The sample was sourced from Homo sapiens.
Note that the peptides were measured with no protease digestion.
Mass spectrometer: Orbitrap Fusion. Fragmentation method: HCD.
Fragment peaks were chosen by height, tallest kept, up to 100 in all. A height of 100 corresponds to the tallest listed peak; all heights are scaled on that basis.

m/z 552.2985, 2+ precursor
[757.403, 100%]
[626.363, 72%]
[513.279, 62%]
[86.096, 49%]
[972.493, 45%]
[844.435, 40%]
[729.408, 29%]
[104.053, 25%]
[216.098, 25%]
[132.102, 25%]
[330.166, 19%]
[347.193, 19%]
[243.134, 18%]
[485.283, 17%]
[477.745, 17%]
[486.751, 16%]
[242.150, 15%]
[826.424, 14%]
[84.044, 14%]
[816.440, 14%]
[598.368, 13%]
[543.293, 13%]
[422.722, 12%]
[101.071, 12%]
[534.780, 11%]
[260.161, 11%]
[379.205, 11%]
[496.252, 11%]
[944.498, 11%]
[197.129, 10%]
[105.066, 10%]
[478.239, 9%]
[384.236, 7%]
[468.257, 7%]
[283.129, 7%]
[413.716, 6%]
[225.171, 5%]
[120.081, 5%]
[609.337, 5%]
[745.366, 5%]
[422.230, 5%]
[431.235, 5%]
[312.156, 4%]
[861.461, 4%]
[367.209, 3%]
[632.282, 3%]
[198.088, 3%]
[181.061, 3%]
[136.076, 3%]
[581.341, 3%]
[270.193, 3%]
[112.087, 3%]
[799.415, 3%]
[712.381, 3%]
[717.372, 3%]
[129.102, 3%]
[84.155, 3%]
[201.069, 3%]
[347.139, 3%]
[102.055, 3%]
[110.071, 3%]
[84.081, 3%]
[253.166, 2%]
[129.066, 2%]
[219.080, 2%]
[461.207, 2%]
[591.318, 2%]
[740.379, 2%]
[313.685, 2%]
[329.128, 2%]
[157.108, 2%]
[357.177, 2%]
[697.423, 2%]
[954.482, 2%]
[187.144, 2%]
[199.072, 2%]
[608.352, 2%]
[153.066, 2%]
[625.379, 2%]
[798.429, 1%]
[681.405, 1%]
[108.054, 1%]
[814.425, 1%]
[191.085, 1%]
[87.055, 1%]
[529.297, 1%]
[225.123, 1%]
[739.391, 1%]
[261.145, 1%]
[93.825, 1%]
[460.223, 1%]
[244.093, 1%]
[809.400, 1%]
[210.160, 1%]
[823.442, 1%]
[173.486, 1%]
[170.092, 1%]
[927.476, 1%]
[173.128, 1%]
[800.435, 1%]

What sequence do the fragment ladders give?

From precursor m/z 552.2985 and charge 2+, the neutral mass comes to 1102.582 Da.

The y ladder begins at 19.018 (water plus a proton) and is read from the C-terminus:
y1 132.102: +113.084 = L/I
y2 260.161: +128.059 = Q
y3 347.193: +87.032 = S
y4 478.239: +131.046 = M
y5 591.318: +113.079 = L/I
Going from the last y ion to the whole peptide (MH+): 512.27 = a stretch of undetermined residues

b series, reading in from the N-terminus, initial value a proton (1.007):
b2 270.193: +269.186 = possibly L/I + R
b3 384.236: +114.043 = N
b4 513.279: +129.043 = E
b5 626.363: +113.084 = L/I
b6 757.403: +131.040 = M
b7 844.435: +87.032 = S
b8 972.493: +128.058 = Q
Mass difference, last b ion to MH+ minus H2O: 113.09 = L/I

Reading, N- to C-terminus: <gap 269.186>NELMSQL (unresolved stretches are given as masses). L stands for leucine or isoleucine, which have the same mass.

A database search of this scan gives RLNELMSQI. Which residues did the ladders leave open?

269.186: RL, 269.185 by calculation
Whole peptide: calculated 1102.580 Da, measured 1102.582.

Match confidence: near certain
Fragment annotation:
b6	757.403
b5	626.363
b4	513.279
imm. L/I	86.096
b8	972.493
b7	844.435
a6	729.408
imm. M	104.053
internal SQ	216.098
y1	132.102
y3-NH3	330.166
y3	347.193
y2-NH3	243.134
a4	485.283
b8-H2O^2	477.745
b8^2	486.751
y2-H2O	242.150
b7-H2O	826.424
imm. E-H2O	84.044
a7	816.440
a5	598.368
precursor-H2O^2	543.293
b7^2	422.722
imm. Q	101.071
y2	260.161
b6^2	379.205
b4-NH3	496.252
a8	944.498
y4	478.239
b3	384.236
b7-H2O^2	413.716
b5-NH3	609.337
b3-NH3	367.209
internal SQ-H2O	198.088
b2	270.193
imm. R-NH3	112.087
internal MS-H2O	201.069
internal MSQ	347.139
imm. E	102.055
b2-NH3	253.166
internal MS	219.080
y4-NH3	461.207
y5	591.318
b6-NH3	740.379
b5^2	313.685
internal MSQ-H2O	329.128
internal LNE	357.177
b8-H2O	954.482
b5-H2O	608.352
internal MS-CO	191.085
imm. N	87.055
b6-H2O	739.391
y4-H2O	460.223
internal NE	244.093